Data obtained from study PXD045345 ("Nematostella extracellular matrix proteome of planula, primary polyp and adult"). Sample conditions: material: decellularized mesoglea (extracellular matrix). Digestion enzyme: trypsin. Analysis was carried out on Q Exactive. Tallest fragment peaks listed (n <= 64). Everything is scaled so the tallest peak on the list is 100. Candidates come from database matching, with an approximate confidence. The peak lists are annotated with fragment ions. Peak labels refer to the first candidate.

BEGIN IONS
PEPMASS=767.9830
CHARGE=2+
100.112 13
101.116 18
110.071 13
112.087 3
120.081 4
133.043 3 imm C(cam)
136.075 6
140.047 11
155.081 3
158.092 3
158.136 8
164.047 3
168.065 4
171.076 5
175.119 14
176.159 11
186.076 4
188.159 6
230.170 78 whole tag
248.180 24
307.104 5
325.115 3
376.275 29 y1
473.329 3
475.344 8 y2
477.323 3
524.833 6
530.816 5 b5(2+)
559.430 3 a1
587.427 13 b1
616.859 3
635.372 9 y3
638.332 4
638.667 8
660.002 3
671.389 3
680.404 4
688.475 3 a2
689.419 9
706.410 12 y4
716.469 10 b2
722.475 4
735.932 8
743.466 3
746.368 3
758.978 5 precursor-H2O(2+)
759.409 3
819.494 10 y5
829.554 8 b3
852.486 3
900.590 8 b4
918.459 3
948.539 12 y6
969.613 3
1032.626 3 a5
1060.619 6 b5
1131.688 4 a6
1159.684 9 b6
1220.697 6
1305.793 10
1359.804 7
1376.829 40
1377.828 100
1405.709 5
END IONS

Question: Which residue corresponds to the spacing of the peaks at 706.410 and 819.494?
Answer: They sit 113.084 apart, and that matches leucine or isoleucine (L/I) (residue mass 113.084).

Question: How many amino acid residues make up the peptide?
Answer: The peptide has 7 residues.

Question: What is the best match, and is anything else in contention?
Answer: [+229.1629]-K[+229.1629]ELAC[+57.0215]VK[+229.1629]
Conf.: firm, 99%

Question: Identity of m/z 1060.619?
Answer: The ion observed at m/z 1060.619 is b5. It represents the first 5 residues (KELAC), charge 1+.

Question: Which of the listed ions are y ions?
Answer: y1, y2, y3, y4, y5 and y6.

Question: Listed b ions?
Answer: b1, b2, b3, b4, b5 and b6.